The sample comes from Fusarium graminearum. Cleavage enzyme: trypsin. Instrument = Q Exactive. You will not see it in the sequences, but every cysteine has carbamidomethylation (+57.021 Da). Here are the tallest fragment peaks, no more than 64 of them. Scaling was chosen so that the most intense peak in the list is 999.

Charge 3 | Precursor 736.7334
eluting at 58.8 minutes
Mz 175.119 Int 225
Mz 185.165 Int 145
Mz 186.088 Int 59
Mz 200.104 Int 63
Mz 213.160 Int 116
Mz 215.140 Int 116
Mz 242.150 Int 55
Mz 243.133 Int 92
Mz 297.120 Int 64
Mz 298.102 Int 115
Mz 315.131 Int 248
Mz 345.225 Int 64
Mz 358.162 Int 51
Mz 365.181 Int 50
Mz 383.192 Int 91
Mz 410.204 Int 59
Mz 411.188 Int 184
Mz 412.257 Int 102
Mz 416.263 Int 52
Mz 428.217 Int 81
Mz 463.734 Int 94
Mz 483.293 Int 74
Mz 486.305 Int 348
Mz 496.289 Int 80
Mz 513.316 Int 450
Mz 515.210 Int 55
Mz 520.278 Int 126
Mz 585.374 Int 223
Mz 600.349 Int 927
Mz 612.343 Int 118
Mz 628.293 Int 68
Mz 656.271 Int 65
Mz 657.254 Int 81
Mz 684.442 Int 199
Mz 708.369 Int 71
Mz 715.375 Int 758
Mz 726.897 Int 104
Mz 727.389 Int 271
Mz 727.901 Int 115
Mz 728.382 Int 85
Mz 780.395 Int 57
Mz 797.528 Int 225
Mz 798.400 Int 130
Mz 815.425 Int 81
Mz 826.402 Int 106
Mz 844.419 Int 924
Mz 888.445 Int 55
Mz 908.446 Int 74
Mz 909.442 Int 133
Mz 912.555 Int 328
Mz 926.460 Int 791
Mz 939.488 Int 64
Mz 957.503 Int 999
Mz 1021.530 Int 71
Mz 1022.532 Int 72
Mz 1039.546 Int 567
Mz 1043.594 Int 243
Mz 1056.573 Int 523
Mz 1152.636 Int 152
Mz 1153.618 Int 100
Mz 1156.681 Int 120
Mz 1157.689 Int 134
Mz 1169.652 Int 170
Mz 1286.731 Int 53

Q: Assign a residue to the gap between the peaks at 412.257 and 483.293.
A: Here the gap is 71.036, a match for alanine (A) with its residue mass of 71.037.

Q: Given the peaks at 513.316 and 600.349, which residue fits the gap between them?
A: The spacing of 87.033 matches serine (S), whose residue mass is 87.032.

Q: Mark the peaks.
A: y1 (175.119), y3 (345.225), y4 (416.263), y5 (513.316), y6 (600.349), y7 (715.375), y8 (844.419), y9 (957.503), y10 (1056.573), y11 (1169.652), b4 (412.257), b5 (483.293), b6 (612.343), b8 (798.400), b9 (926.460), b10 (1039.546), b11 (1152.636), y5-NH3 (496.289), y8-H2O (826.402), y9-H2O (939.488), y10-NH3++ (520.278), b8-H2O (780.395), b9-H2O (908.446), b9-NH3 (909.442), b10-H2O (1021.530), LV-CO internal (185.165), QA internal (200.104), LV internal (213.160), LE-CO internal (215.140), LQ internal (242.150), LE internal (243.133), DAQ internal (315.131), LED internal (358.162), DAQI internal (428.217), b10-H2O isotope (1022.532)

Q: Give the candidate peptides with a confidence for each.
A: LGLQAEDAQILVLEDSPAGIR
Certainty: confident
Also possible: none in contention

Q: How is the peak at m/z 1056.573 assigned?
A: m/z 1056.573 represents y10, namely the last 10 residues (VLEDSPAGIR), charge 1+.

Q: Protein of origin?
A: Glycerol 3-phosphatase 1 (FUG_LOCUS425984, A0A2H3HBD2, Gibberella zeae), residues 164 to 184.